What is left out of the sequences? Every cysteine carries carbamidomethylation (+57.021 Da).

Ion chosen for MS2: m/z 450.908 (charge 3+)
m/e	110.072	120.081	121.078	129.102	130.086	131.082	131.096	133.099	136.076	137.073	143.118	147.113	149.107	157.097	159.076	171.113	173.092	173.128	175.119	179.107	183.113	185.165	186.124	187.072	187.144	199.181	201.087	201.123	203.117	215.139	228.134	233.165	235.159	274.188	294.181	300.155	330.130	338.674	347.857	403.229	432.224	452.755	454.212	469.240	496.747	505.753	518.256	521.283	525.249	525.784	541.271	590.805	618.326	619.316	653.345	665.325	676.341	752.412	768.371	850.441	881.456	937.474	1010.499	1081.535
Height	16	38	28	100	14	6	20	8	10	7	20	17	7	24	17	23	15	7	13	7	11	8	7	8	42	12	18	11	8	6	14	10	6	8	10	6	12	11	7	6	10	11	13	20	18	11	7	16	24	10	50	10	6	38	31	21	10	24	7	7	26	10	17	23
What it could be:
  LGVAEEVKACFK (0.99)
Modified residues: only the fixed ones
Calculated mass: 1349.7013 Da
Bond coverage: 11 of 11
Measured neutral mass: 1349.702 Da
Stretches of unproven order: none
Peak annotations: 120.081 immonium F; 129.102 y1-H2O; 130.086 y1-NH3; 143.118 a2; 147.113 y1; 157.097 internal GV; 171.113 b2; 173.092 internal AE-CO; 201.087 internal AE; 228.134 internal GVA; 294.181 y2; 300.155 internal VAE; 330.130 internal AEE; 432.224 y7-H2O++; 454.212 y3; 496.747 y8-H2O++; 505.753 y8++; 525.249 y4; 541.271 y9++; 590.805 y10++; 619.316 y11++; 653.345 y5; 752.412 y6; 881.456 y7; 1010.499 y8; 1081.535 y9

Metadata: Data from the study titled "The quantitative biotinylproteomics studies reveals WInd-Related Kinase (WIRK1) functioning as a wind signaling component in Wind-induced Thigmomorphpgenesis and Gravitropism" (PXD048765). Organism(s): Arabidopsis thaliana. Sample details: material: aerial parts; treatment: wind 4 m/s for 5 min; genotype: MKK1-TurboID transgenic. Spectra were acquired on Orbitrap Fusion Lumos.